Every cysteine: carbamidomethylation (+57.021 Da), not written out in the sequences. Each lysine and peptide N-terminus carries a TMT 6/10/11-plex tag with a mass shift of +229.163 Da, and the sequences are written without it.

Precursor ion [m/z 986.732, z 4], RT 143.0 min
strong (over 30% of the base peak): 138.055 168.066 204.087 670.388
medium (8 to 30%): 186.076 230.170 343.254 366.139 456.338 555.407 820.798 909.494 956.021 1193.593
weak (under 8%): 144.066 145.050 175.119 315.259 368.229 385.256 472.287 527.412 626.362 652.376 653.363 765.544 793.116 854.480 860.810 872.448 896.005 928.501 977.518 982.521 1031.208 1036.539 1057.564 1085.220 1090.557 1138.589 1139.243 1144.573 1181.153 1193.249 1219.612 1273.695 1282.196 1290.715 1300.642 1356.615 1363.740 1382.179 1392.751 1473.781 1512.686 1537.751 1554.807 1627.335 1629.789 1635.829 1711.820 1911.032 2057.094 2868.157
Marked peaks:
ion	m/z
y1	175.119
y3	385.256
y4	472.287
y6	670.388
y8	872.448
b1	343.254
b2	456.338
b3	555.407
b5	765.544
b13++	854.480
y3-NH3	368.229
y6-H2O	652.376
y6-NH3	653.363
a1	315.259
a3	527.412
HexNAc fragment	138.055
HexNAc fragment	144.066
HexNAc-2H2O	168.066
HexNAc-H2O	186.076
HexNAc	204.087
HexHexNAc	366.139
Y0+++	793.116
Y1+++	860.810
Y1+Fuc+++	909.494
Y2+++	928.501
Y3+++	982.521
Y4+++	1036.539
Y5+++	1090.557
Y1++	1290.715
Y1+Fuc++	1363.740
intact tag	230.170
Plausible peptides:
1. IIVPLNNREN[+1565.5601]ISDPTSPLR as its M+1 isotope (prob. 90%)
PTMs: an N-glycan of composition HexNAc3Hex5Fuc1 on N10 | Chemical formula: C161[13C]4H277N32[15N]O76 | Calculated monoisotopic mass: 3941.8929 Da | Explained intensity: 78% | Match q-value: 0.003 | Precursor neutral mass: 3942.899 Da (M+1 peak)

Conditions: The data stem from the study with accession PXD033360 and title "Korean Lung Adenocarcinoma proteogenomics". Taxonomy: Homo sapiens. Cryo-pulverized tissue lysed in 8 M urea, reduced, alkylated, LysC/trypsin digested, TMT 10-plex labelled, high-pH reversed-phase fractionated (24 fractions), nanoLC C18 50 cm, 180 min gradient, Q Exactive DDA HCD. Sample details: material: lung tissue; clinical group: never-smoker lung adenocarcinoma without EGFR or ALK alteration; extract: tryptic peptides, high-pH reversed-phase fraction, global proteome; fraction: 8. Proteolysis was carried out with trypsin. Spectra were acquired by HCD fragmentation; the instrument was Q Exactive.